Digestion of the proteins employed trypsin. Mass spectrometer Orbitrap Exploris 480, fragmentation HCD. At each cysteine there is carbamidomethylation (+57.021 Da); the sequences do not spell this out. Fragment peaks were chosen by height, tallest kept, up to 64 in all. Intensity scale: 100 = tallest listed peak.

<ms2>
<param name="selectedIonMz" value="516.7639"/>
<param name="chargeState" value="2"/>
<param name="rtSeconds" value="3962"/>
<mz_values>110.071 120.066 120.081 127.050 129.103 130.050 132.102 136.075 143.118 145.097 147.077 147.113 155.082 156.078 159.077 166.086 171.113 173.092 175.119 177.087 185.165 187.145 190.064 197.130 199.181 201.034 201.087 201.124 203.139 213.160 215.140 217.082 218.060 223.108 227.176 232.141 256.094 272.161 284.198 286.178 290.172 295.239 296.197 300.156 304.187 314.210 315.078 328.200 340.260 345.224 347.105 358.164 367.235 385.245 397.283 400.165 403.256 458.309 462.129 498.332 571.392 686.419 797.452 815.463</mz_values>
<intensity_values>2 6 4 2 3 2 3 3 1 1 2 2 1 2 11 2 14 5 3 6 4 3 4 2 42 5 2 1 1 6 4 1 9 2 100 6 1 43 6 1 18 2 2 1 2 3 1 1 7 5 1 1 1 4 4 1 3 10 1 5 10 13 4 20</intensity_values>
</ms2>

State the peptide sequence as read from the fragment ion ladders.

Charge 2+ and m/z 516.7639 put the neutral mass of the precursor at 1031.513 Da.

The y series is read from the C-terminus and starts from water plus a proton (19.018):
y1 175.119: +156.101 = R
y2 232.141: +57.022 = G
y3 345.224: +113.083 = L/I
y4 458.309: +113.085 = L/I
y5 571.392: +113.083 = L/I
y6 686.419: +115.027 = D
y7 815.463: +129.044 = E
Subtracting the last y ion from MH+: 217.06 = perhaps C(+57.02) + G (order unknown)

The b series goes from the N-terminus, and its starting value is a proton (1.007):
b2 218.060: +217.053 = perhaps C(+57.02) + G (order unknown)
b3 347.105: +129.045 = E
b4 462.129: +115.024 = D

Result: [217.053 Da]EDLLLGR, incomplete where a mass is shown. Read L as L or I.

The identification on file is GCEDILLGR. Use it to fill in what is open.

The gap of 217.053 is GC[+57.0215], calculated 217.052.
Its calculated mass is 1031.507 Da, and the precursor gives 1031.513.

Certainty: confident, 99%
Annotation: 175.119: y1, 190.064: a2, 218.060: b2, 232.141: y2, 328.200: y3-17, 345.224: y3, 347.105: b3, 458.309: y4, 462.129: b4, 571.392: y5, 686.419: y6, 797.452: y7-18, 815.463: y7